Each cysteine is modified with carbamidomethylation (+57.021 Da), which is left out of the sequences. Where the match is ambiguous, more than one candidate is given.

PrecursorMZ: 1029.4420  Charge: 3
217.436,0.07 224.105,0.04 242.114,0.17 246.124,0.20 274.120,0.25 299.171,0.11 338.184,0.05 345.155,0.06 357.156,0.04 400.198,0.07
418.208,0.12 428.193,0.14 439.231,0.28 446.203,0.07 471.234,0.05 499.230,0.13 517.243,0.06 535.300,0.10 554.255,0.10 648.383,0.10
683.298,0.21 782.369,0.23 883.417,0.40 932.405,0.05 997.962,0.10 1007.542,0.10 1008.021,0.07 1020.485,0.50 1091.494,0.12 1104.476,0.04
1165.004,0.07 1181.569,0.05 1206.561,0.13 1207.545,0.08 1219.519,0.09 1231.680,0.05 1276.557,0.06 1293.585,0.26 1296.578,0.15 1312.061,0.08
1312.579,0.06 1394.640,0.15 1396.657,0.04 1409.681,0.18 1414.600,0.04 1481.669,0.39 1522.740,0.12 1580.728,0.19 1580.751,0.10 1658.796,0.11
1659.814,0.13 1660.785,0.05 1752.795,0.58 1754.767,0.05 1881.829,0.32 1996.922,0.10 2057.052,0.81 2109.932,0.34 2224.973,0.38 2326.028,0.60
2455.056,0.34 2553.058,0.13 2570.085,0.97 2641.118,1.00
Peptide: ATSWADETDDLEGDVSTSWHTVEDTYR
How sure: 99%
Modified residues: none; Chemical formula: C131H188N34O53; Bonds covered: 21 of 26; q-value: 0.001; Protein match: Eukaryotic translation initiation factor 4B (eif4bb, F1Q8G3); Location: 38-64; Residues whose order the peaks leave open: A1-W4, G13-D14, Y26-R27
Peak assignments:
mz,ion
242.11,b3-H2O
246.12,internal-SW-CO
274.12,internal-SW
338.18,y2
345.16,internal-SWA
418.21,a4
428.19,b4-H2O
439.23,y3
446.20,b4
499.23,b5-H2O
517.24,b5
554.26,y4
683.30,y5
782.37,y6
883.42,y7
932.41,y16-H2O^2
997.96,y17^2
1020.49,y8
1104.48,y19-NH3^2
1206.56,y9
1219.52,y21-NH3^2
1276.56,y10-NH3
1293.59,y10
1312.06,y23-H2O^2
1394.64,y11
1481.67,y12
1580.73,y13
1752.80,y15
1881.83,y16
2109.93,y18
2224.97,y19
2326.03,y20
2455.06,y21
2553.06,y22-NH3
2570.09,y22
2641.12,y23

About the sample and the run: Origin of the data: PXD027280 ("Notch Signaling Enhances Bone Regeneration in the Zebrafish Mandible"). The sample was obtained from Danio rerio. Sample conditions: material: regenerating mandible tissue. Proteins were cut into peptides with trypsin. Spectrometer: Q Exactive HF. Fragment m/z values are singly charged equivalents where a charge could be assigned, and as recorded otherwise.